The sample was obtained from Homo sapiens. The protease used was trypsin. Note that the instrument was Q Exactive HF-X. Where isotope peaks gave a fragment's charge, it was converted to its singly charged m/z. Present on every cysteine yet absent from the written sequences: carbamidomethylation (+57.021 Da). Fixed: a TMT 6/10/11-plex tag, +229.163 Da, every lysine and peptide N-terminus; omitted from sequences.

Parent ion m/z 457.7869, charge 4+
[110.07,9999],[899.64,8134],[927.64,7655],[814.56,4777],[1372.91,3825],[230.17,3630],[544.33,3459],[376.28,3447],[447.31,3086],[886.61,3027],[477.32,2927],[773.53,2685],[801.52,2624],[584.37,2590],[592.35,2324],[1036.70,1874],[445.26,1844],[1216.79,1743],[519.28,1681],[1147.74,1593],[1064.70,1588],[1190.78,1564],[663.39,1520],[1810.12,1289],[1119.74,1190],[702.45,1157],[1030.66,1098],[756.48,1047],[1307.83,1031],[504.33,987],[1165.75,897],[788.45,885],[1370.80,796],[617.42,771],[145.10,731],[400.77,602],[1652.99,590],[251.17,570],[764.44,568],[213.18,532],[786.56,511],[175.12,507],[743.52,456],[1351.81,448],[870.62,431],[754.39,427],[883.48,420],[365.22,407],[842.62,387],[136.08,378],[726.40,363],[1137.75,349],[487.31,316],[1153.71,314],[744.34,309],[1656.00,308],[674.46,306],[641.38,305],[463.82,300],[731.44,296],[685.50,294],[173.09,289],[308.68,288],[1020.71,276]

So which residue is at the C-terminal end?
Lysine (K)

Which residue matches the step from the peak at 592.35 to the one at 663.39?
Measured gap 71.04 versus residue mass 71.04: a match to alanine (A).

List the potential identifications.
IKGGIHTADTK - near certain, 99%

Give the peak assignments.
376.28 (y1) | 477.32 (y2) | 592.35 (y3) | 663.39 (y4) | 764.44 (y5) | 814.56 (b4) | 927.64 (b5) | 1064.70 (b6) | 1165.75 (b7) | 1351.81 (b9) | 883.48 (y6-H2O) | 1147.74 (b7-H2O) | 786.56 (a4) | 899.64 (a5) | 1036.70 (a6) | 1137.75 (a7) | 110.07 (immonium H) | 230.17 (tag ion)

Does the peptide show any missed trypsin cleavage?
1; cleavage was missed after K2.

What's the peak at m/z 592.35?
m/z 592.35 = y3; the last 3 residues (DTK), charge 1+.